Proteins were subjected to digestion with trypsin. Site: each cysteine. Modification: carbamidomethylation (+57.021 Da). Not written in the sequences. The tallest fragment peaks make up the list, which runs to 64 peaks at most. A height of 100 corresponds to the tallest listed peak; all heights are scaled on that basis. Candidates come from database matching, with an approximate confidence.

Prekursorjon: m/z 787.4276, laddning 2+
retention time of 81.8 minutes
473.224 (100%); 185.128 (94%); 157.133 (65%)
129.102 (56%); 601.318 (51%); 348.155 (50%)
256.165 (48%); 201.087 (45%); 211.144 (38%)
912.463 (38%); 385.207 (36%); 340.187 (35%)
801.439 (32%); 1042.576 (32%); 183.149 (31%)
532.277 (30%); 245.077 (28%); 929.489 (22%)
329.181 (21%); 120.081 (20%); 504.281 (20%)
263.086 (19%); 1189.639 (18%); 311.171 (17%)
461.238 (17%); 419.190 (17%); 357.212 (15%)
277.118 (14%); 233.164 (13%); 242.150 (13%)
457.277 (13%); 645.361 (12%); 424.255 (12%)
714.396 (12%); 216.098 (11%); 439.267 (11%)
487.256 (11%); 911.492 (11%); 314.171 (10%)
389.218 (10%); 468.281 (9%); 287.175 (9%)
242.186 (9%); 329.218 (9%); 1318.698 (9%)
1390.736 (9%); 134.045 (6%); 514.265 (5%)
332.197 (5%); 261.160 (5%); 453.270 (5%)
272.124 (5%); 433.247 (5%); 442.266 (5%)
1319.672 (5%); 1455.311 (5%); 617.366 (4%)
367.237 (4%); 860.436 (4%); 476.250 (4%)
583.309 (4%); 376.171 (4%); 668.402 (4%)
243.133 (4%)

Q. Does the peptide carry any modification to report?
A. No modification to report.

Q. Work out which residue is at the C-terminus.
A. D (aspartate).

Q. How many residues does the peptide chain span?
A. It contains 14 residues.

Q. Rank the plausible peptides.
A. ALAEFIQSLKPLED (near certain)

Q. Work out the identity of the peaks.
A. Imm-F (120.081) | y1 (134.045) | a2 (157.133) | int(PL-CO) (183.149) | b2 (185.128) | int(AE) (201.087) | int(PL) (211.144) | int(QS) (216.098) | int(FI-CO) (233.164) | int(IQ) (242.150) | int(LK) (242.186) | int(LE) (243.133) | y2-H2O (245.077) | b3 (256.165) | int(FI) (261.160) | y2 (263.086) | int(EF) (277.118) | int(IQS-H2O) (311.171) | int(LAE) (314.171) | int(IQS) (329.181) | int(SLK) (329.218) | int(PLE) (340.187) | int(AEF) (348.155) | a4 (357.212) | y3 (376.171) | b4 (385.207) | int(FIQ) (389.218) | int(IQSL) (442.266) | int(QSLK) (457.277) | int(LAEF) (461.238) | int(KPLE) (468.281) | y4 (473.224) | int(FIQS) (476.250) | a5 (504.281) | b5-H2O (514.265) | b5 (532.277) | y5-H2O (583.309) | y5 (601.318) | a6 (617.366) | b6 (645.361) | y6 (714.396) | y7 (801.439) | y8-H2O (911.492) | y8-NH3 (912.463) | y8 (929.489) | y9 (1042.576) | y10 (1189.639) | y11 (1318.698)

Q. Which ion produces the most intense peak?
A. m/z 473.224 is y4: the last 4 residues (PLED), charge 1+.

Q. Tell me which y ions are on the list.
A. y1, y2, y3, y4, y5, y6, y7, y8, y9, y10 and y11.

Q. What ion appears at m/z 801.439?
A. The ion observed at m/z 801.439 is y7. It represents the last 7 residues (SLKPLED), charge 1+.